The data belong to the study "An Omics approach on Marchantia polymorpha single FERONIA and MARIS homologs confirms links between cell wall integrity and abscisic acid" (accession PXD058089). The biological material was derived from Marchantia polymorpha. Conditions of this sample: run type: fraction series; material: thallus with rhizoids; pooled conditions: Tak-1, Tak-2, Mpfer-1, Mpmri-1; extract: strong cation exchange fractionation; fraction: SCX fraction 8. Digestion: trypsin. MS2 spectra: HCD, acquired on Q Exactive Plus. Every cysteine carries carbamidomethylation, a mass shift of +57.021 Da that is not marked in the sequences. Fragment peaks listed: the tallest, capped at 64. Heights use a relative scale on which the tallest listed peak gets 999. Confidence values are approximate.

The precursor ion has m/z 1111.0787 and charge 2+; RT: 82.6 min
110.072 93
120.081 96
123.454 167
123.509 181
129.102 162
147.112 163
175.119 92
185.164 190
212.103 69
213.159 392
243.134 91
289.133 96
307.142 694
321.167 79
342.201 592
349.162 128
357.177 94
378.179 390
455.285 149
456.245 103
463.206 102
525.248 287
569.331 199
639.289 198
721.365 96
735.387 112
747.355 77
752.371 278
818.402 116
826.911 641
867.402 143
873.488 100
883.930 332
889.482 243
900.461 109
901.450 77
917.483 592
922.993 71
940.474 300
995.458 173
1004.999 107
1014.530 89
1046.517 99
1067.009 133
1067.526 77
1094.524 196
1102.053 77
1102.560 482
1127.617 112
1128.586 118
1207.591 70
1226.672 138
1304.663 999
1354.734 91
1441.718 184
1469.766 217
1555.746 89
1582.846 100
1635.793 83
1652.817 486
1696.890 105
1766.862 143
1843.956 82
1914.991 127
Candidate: VLEINPNHPIVQDLNFACK (confidence 0.99)
Mods: only the fixed ones; Molecular formula: C99H157N27O29S; Calculated mass: 2220.1361 Da; Matched intensity: 89%
Peak identities:
110.072 93 imm. H
120.081 96 imm. F
123.454 167 ?
123.509 181 ?
129.102 162 y1-H2O
147.112 163 y1
175.119 92 ?
185.164 190 a2
212.103 69 NP internal
213.159 392 b2
243.134 91 LE internal
289.133 96 y2-H2O
307.142 694 y2
321.167 79 ?
342.201 592 b3
349.162 128 PNH internal
357.177 94 EIN internal
378.179 390 y3
455.285 149 b4
456.245 103 IVQD internal
463.206 102 NPNH internal
525.248 287 y4
569.331 199 b5
639.289 198 y5
721.365 96 y12 2+
735.387 112 b13 2+
747.355 77 ?
752.371 278 y6
818.402 116 y14-NH3 2+
826.911 641 y14 2+
867.402 143 y7
873.488 100 ?
883.930 332 y15 2+
889.482 243 a8
900.461 109 b8-NH3
901.450 77 ?
917.483 592 b8
922.993 71 ?
940.474 300 y16 2+
995.458 173 y8
1004.999 107 y17 2+
1014.530 89 b9
1046.517 99 ?
1067.009 133 ?
1067.526 77 ?
1094.524 196 y9
1102.053 77 prec-H2O 2+
1102.560 482 prec-NH3 2+
1127.617 112 b10
1128.586 118 ?
1207.591 70 ?
1226.672 138 b11
1304.663 999 y11
1354.734 91 b12
1441.718 184 y12
1469.766 217 b13
1555.746 89 y13
1582.846 100 b14
1635.793 83 y14-NH3
1652.817 486 y14
1696.890 105 b15
1766.862 143 y15
1843.956 82 b16
1914.991 127 b17